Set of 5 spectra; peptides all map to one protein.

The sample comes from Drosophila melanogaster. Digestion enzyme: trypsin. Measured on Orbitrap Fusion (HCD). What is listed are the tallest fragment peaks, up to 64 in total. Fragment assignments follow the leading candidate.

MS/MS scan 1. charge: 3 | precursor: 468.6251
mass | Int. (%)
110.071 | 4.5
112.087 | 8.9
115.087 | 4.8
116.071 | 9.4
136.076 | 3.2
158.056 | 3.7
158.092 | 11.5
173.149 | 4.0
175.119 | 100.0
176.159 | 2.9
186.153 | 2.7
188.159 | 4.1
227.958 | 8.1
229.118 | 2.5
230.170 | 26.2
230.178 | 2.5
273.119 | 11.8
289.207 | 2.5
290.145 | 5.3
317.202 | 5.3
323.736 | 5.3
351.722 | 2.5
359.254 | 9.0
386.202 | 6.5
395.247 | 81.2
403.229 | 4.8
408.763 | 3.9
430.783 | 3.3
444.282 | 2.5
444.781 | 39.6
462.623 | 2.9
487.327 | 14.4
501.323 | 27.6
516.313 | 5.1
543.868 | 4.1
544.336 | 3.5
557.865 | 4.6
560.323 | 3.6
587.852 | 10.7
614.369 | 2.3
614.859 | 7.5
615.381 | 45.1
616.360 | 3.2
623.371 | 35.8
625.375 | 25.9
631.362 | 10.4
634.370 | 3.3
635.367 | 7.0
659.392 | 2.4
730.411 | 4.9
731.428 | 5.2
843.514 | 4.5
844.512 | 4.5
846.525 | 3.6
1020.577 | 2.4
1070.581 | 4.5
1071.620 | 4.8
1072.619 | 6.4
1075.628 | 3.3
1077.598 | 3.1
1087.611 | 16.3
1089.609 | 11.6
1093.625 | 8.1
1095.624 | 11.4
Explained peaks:
112.087 imm(R-17)
158.092 y1-17
175.119 y1
229.118 ID internal
230.170 cleaved tag
273.119 y2-17
289.207 a1
290.145 y2
317.202 b1
386.202 y3-17
395.247 b3^2+
403.229 y3
444.781 b4^2+
462.623 precursor-18^3+
501.323 b5^2+
516.313 y4
544.336 y7^2+
557.865 b6^2+
615.381 y5
730.411 y6
Assignment: (+229.16)-SK(+229.16)DVIIDR
Match confidence: near certain

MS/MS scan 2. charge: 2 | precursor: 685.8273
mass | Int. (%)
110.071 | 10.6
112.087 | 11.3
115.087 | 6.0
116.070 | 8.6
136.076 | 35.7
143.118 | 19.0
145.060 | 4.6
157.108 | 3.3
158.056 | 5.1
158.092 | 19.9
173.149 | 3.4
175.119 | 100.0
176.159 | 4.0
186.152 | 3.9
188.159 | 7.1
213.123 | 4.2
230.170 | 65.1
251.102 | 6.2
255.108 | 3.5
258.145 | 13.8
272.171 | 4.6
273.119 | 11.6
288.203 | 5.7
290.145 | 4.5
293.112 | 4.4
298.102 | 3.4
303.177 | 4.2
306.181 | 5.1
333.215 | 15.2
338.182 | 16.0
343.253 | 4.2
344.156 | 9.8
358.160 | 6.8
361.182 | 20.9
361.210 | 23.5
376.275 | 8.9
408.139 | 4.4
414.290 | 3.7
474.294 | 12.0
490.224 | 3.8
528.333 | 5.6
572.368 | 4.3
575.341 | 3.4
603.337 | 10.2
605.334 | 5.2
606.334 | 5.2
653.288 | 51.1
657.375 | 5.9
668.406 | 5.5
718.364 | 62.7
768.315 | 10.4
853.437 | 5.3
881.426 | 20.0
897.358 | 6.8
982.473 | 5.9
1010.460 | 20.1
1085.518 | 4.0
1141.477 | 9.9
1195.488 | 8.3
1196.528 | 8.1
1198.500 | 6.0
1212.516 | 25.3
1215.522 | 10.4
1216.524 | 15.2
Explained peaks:
112.087 imm(R-17)
136.076 imm(Y)
157.108 y1-18
158.092 y1-17
175.119 y1
230.170 cleaved tag
273.119 y2-17
290.145 y2
293.112 YE internal
333.215 a1
344.156 y3-17
358.160 IED internal
361.182 y3
361.210 b1
408.139 EDY internal
474.294 b2
490.224 y4
575.341 a3
603.337 b3
653.288 y5
718.364 b4
768.315 y6
853.437 a5
881.426 b5
897.358 y7
982.473 a6
1010.460 b6
1196.528 b8
Assignment: (+229.16)-MIEDYEADR
Match confidence: near certain

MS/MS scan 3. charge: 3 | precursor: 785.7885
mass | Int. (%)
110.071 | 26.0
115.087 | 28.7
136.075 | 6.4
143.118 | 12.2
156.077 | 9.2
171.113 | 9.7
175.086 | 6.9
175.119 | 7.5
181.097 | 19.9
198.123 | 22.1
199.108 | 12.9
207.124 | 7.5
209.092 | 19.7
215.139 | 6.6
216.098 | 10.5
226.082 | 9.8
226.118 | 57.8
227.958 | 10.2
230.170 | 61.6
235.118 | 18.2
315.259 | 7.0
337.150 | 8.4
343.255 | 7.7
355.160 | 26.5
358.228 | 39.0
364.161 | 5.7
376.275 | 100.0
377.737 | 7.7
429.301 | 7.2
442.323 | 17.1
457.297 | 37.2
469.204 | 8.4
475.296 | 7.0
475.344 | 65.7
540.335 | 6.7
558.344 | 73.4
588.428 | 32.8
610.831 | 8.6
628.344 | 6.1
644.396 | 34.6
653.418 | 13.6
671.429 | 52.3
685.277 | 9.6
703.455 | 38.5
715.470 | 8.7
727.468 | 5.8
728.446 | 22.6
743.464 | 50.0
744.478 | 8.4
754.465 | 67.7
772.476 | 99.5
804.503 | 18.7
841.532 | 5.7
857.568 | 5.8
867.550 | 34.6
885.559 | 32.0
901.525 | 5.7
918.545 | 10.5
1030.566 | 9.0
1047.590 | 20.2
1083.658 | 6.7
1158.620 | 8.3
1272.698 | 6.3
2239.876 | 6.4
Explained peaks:
171.113 PT-28 internal
181.097 PT-18 internal
198.123 PQ-28 internal
199.108 PT internal
215.139 TI internal
216.098 NT internal
226.118 PQ internal
230.170 cleaved tag
337.150 PQE-18 internal
355.160 PQE internal
358.228 b1
376.275 y1
429.301 a2
457.297 b2
469.204 PQEN internal
475.344 y2
540.335 b3-18
558.344 b3
588.428 y3
628.344 y9-17^2+
653.418 b4-18
671.429 b4
685.277 PQENTD internal
703.455 y4
744.478 a5
754.465 b5-18
772.476 b5
804.503 y5
857.568 a6
867.550 b6-18
885.559 b6
901.525 y6-17
918.545 y6
1030.566 y7-17
1047.590 y7
1083.658 b8
1158.620 y8-17
1272.698 y9
Assignment: (+229.16)-QVTITIPTPQENTDIVK(+229.16)
Match confidence: near certain

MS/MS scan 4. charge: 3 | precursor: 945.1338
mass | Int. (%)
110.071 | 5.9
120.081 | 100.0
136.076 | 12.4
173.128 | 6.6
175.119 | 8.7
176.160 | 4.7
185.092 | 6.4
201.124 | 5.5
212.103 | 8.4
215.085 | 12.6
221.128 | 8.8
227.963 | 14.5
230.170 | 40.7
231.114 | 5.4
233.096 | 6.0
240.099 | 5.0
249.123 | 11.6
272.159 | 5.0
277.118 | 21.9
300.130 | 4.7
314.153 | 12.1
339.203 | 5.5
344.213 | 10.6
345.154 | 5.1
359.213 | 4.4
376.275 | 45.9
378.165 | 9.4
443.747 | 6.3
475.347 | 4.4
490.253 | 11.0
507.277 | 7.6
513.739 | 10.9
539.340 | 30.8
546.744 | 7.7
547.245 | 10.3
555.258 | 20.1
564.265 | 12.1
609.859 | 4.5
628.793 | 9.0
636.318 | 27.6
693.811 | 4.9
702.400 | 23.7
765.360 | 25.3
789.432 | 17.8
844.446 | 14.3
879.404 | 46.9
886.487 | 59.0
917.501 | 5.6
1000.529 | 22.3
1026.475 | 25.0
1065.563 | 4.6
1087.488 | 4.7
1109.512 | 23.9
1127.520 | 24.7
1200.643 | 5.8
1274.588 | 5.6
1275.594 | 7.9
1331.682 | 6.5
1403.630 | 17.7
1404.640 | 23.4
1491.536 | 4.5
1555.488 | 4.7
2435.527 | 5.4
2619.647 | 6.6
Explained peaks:
120.081 imm(F)
136.076 imm(Y)
173.128 TV-28 internal
185.092 PS internal
201.124 TV internal
212.103 NP internal
215.085 MT-18 internal
221.128 FT-28 internal
230.170 cleaved tag
231.114 VM internal
233.096 MT internal
249.123 FT internal
277.118 FE internal
344.213 b1
376.275 y1
378.165 TFE internal
443.747 y5^2+
490.253 b2-17
507.277 b2
539.340 y2
636.318 b3
702.400 y3
765.360 b4
789.432 y4
879.404 b5
886.487 y5
1000.529 y6
1026.475 b6
1109.512 b7-18
1127.520 b7
1200.643 y8
1274.588 b8
1275.594 b8 13C
1331.682 y9
1403.630 b9
1404.640 b9 13C
Assignment: (+229.16)-NYEENFTFEVMTVNPSYYK(+229.16)
Match confidence: near certain

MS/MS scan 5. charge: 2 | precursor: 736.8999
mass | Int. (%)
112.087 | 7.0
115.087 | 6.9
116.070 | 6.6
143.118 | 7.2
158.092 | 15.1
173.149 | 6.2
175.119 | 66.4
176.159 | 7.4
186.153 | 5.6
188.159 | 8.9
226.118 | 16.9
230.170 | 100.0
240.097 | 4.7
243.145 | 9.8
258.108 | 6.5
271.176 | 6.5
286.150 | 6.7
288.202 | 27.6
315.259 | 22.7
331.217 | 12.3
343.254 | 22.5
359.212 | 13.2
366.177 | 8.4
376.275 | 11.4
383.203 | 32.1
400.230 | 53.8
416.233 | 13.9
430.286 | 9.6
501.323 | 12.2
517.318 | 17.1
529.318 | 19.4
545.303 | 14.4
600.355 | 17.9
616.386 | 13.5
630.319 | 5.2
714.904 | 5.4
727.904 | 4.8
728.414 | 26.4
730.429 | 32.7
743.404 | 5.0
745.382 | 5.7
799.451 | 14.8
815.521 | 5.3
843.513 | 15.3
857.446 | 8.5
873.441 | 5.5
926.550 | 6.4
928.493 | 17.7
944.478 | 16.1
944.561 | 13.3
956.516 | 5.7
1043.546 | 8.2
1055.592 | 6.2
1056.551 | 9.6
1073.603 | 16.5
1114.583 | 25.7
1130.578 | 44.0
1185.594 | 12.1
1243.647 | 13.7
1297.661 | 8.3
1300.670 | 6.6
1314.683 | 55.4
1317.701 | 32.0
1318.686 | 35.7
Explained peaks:
112.087 imm(R-17)
158.092 y1-17
175.119 y1
230.170 cleaved tag
271.176 y2-17
288.202 y2
331.217 a1
359.212 b1
416.233 b2
501.323 a3
529.318 b3
545.303 y4
600.355 b4
728.414 b5
745.382 y6
799.451 b6
873.441 y7
928.493 b7
944.478 y8
1056.551 b8
1114.583 y10
1185.594 b9
Assignment: (+229.16)-EGIAQAEQEIR
Match confidence: near certain

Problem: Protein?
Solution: Drosophila dodeca-satellite protein 1 (Dp1, Q9U982).

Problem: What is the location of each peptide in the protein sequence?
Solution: EGIAQAEQEIR (221-231), NYEENFTFEVMTVNPSYYK (446-464), SKDVIIDR (524-531), QVTITIPTPQENTDIVK (554-570), MIEDYEADR (1058-1066).

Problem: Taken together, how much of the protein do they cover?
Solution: The peptides cover 64 of the 1301 residues, i.e. 5%.